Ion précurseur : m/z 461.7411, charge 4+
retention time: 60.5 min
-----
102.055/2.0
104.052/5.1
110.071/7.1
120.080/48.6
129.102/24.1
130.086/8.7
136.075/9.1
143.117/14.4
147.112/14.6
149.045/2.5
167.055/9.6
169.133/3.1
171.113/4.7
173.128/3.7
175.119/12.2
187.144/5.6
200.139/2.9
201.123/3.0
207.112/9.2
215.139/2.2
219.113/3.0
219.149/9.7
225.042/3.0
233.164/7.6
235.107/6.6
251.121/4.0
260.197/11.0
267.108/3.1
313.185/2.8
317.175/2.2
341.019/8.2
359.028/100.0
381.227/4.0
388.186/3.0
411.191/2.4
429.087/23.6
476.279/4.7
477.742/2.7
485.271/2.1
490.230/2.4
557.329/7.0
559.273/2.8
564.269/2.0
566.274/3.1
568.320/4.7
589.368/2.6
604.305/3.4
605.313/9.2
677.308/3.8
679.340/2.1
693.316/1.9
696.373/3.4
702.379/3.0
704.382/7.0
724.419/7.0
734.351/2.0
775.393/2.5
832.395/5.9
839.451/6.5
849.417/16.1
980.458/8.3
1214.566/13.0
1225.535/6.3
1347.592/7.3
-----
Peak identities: y(1) +K = 147.112; y(2) +L = 260.197; y(4) +TD = 476.279; y(5) +E = 605.313; y(6) +E = 734.351; b(15)++ = 849.417; y(1)-H2O = 129.102; y(1)-NH3 = 130.086; a(2) = 233.164; immonium E = 102.055; immonium H = 110.071; immonium F = 120.080
Best hit: LFVGGLKEEHEETDLK
Est. probability: 90%
PTMs: none
Chemical formula: C82H130N20O28
Monoisotopic mass: 1842.9363 Da
Mass error: -0.6 ppm
Share of listed intensity explained: 29%
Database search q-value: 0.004
Measured neutral mass: 1842.935 Da
Residues the ladder does not order: L1-H10, T13-D14

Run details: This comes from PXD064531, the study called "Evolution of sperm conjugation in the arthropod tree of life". Sample conditions: organism: Cuerna striata; material: spermatostyles (pooled from several males); extract: SDS-PAGE gel slice, in-gel tryptic digest; fraction: gel slice 4. The enzyme used for digestion was trypsin. Mass spectrometer: Orbitrap Fusion Lumos.